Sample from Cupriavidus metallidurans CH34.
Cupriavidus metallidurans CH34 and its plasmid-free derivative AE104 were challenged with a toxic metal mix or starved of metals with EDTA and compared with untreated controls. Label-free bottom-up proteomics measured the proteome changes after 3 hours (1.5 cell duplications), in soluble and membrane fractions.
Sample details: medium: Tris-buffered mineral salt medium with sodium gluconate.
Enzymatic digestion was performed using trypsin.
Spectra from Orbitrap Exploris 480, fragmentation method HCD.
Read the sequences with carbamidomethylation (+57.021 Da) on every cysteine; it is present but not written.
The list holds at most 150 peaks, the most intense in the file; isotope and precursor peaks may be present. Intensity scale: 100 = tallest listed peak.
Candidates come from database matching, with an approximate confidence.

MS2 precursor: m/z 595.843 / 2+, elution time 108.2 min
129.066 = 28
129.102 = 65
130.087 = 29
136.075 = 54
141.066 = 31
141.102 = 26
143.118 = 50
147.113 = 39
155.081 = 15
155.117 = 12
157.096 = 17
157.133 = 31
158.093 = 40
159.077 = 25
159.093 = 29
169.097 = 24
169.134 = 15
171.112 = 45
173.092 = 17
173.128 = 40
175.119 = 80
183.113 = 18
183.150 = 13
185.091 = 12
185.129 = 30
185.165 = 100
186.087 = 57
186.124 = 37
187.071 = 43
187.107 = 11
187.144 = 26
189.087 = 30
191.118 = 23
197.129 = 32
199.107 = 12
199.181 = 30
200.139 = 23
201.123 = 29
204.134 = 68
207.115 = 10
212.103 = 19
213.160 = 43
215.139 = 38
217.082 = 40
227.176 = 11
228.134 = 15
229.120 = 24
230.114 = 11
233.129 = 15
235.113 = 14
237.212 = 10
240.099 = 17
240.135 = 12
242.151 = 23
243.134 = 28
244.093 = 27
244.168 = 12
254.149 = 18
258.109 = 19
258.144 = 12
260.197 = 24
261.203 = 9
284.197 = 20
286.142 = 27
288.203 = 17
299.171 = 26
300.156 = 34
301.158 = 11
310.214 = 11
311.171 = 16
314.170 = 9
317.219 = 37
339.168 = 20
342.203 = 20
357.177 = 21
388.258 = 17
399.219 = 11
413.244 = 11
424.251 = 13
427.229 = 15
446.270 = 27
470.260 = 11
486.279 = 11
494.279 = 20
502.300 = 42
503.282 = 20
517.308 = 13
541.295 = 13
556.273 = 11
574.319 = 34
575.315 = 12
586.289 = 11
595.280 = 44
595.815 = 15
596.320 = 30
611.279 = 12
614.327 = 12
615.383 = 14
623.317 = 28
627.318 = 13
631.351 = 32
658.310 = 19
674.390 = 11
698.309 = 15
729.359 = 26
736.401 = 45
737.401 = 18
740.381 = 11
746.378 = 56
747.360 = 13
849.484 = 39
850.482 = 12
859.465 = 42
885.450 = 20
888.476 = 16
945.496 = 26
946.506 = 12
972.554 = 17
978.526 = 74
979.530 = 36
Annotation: 185.165 = a2 | 175.119 = y1 | 978.526 = y8 | 736.401 = y6 | 213.160 = b2 | 158.093 = y1-NH3 | 849.484 = y7 | 979.530 = y8 isotope | 623.317 = y5 | 342.203 = b3 | 737.401 = y6 isotope | 850.482 = y7 isotope
Suggested sequence: VIEIIETFAR, high
Modified residues: none | Elemental formula: C55H91N13O16 | Calculated mass: 1189.6707 Da | Backbone bonds with an ion: 5 of 9 | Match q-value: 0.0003 | From protein: Transcriptional regulator, IclR family (Rmet_4394, Q1LF17) | Protein's organism: Cupriavidus metallidurans | Measured neutral mass: 1189.671 Da | Residues whose order the peaks leave open: V1-I2, E6-A9